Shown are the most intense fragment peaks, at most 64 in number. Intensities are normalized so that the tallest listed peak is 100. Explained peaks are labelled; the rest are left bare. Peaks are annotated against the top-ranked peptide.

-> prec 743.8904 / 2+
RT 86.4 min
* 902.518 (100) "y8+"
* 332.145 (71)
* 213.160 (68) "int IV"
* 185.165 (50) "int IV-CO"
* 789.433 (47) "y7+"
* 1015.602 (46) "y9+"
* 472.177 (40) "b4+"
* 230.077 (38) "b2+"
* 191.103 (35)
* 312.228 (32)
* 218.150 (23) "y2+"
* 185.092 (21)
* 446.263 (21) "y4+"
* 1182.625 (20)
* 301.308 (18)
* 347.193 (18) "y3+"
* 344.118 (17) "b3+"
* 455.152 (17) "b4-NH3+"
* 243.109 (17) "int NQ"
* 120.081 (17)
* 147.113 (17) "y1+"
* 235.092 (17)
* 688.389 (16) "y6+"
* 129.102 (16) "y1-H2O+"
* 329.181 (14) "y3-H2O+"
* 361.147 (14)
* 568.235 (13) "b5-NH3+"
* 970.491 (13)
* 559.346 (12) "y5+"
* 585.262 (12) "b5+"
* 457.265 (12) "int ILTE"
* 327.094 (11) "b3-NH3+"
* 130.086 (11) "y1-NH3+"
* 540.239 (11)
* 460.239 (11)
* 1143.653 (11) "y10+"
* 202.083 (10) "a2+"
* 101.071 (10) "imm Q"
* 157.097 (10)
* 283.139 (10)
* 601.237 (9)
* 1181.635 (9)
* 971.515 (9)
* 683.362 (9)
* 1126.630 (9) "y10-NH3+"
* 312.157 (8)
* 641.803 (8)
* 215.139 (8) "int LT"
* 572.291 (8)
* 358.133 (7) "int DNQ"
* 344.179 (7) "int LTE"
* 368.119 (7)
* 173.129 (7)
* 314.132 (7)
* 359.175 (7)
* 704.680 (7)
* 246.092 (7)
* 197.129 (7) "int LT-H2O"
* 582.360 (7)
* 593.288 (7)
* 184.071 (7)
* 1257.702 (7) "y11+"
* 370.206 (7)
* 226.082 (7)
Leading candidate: NDNQILTEIVEAK
Est. probability: 0.99
PTMs: none
Chemical formula: C63H107N17O24
Mass error: -0.8 ppm
Backbone bonds with an ion: 11 of 12
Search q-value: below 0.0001
Protein's organism: Mus musculus
Order not fixed by the main ion series: N1-D2

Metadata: Origin (species): Mus musculus. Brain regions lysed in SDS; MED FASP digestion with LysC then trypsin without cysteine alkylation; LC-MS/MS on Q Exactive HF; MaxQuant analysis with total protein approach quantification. Experimental condition: strain: C57BL/10J; extract: SDS lysate, MED FASP LysC and trypsin digest. Protease used: trypsin. How were the spectra acquired? On Q Exactive HF, using HCD.